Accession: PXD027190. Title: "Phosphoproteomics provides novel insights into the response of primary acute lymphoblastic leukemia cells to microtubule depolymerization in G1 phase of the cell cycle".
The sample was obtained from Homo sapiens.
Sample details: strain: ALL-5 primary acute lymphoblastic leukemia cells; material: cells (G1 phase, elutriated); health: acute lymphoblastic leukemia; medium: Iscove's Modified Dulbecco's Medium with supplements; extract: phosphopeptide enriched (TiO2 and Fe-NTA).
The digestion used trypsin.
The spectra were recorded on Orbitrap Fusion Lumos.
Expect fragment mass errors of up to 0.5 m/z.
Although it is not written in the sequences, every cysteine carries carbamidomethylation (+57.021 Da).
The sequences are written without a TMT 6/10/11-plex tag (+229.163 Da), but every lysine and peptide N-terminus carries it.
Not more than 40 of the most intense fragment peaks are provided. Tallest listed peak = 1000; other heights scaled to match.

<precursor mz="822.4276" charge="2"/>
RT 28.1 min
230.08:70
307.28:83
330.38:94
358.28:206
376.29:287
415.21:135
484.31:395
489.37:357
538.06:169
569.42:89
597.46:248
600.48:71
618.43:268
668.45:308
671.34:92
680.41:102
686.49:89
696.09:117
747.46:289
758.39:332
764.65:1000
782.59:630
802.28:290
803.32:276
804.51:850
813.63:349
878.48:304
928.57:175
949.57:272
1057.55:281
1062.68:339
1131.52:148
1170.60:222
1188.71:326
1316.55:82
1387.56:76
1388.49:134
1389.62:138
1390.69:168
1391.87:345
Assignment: QGS(+79.97)LAMEELK
Confidence: very high, 99%
Next best: n/a
Mods: phosphorylation on S3; Molecular formula: C62[13C]8H121N14[15N]2O24PS; Monoisotopic mass: 1642.8407 Da; Precursor mass error: -0.0 ppm; Explained intensity: 50%; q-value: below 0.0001; From protein: Leukosialin (SPN, P16150); Residues: 353-362; Protein's organism: Homo sapiens; Measured neutral mass: 1642.841 Da; Stretches of unproven order: none
Fragment ions: a1 = 330.38; b1 = 358.28; y1 = 376.29; b2 = 415.21; b3-H3PO4 = 484.31; y2 = 489.37; b4-H3PO4 = 597.46; y3-H2O = 600.48; y3 = 618.43; b5-H3PO4 = 668.45; y4 = 747.46; prec-H2O²⁺ = 813.63; y5 = 878.48; b7-H3PO4 = 928.57; y6 = 949.57; b8-H3PO4 = 1057.55; y7 = 1062.68; y8-H3PO4 = 1131.52; b9-H3PO4 = 1170.60; y9-H3PO4 = 1188.71